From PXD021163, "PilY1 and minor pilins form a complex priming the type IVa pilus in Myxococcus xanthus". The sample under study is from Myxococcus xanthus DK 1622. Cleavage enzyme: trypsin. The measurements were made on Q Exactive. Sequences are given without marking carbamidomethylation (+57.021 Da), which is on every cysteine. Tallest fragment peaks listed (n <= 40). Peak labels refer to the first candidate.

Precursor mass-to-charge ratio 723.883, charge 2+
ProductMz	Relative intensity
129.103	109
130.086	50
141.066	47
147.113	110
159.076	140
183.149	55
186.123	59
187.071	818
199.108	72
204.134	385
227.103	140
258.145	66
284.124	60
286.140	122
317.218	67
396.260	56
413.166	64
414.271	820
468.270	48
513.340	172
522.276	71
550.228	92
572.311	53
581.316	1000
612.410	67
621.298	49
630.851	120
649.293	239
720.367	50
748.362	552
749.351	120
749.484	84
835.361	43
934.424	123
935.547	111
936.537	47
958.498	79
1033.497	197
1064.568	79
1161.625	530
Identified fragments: 129.103 = y1-18; 130.086 = y1-17; 147.113 = y1; 159.076 = a2; 186.123 = y2-18; 187.071 = b2; 199.108 = PE-28 internal; 204.134 = y2; 227.103 = PE internal; 258.145 = a3; 284.124 = PEG internal; 286.140 = b3; 317.218 = y3; 396.260 = y4-18; 413.166 = PEGE internal; 414.271 = y4; 468.270 = y9(2+); 513.340 = y5; 550.228 = PEGEH internal; 572.311 = y11-18(2+); 581.316 = y11(2+); 612.410 = y6; 630.851 = y12(2+); 649.293 = PEGEHV internal; 835.361 = b8; 934.424 = b9; 1033.497 = b10; 1064.568 = y10; 1161.625 = y11
Call: GEVPEGEHVVPLGK 99%
Modified residues: none
Molecular formula: C64H103N17O21
Explained intensity: 82%
Neutral mass: 1445.751 Da
Stretches of unproven order: G1-E2, G6-H8